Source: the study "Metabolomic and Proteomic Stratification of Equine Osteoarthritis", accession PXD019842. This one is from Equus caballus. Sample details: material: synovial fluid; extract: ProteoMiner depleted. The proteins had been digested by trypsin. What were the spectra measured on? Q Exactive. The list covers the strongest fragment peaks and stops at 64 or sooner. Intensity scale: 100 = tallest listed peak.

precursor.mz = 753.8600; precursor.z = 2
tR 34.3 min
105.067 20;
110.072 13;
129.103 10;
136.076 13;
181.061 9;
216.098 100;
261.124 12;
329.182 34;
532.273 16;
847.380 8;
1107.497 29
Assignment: SQLAPYAEDAQE[Carbamidomethyl]K
Certainty: 35%
Interpreted peaks: 129.103 is y1-H2O; 136.076 is imm(Y); 216.098 is b2; 261.124 is internal-PY; 329.182 is b3; 532.273 is y4; 847.380 is y7; 1107.497 is y9